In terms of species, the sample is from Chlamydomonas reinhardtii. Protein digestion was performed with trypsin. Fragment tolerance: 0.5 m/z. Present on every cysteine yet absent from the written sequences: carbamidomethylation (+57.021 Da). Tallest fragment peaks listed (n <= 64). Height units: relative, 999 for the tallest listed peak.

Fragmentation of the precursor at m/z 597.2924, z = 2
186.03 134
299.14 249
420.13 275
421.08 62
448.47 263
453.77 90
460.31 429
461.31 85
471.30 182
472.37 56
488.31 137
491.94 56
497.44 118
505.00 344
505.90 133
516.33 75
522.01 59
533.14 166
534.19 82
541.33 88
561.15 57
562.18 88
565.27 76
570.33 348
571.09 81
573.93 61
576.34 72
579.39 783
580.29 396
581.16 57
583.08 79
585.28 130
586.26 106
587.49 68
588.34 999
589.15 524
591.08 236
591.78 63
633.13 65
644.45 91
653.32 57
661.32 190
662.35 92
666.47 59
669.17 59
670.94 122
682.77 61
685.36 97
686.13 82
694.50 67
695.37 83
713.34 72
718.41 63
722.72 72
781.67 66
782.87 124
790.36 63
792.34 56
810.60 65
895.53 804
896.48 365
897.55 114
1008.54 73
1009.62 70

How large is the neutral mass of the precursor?
Using (m/z − 1.00728) × 2, the mass is 1192.570 Da.

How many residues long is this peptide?
11 amino acid residues.

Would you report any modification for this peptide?
The answer is no.

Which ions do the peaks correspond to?
420.13 = y(4) | 661.32 = y(6) +QI | 792.34 = y(7) +M | 453.77 = y(8)^2+ +N | 497.44 = y(9)^2+ +S | 488.31 = y(9)-H2O^2+ | 533.14 = b(5) or y(5) | 588.34 = precursor-H2O^2+ | 421.08 = y(4) iso1 | 662.35 = y(6) iso1

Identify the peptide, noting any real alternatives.
LSSNMQIGGMR
Chance of being right: 99%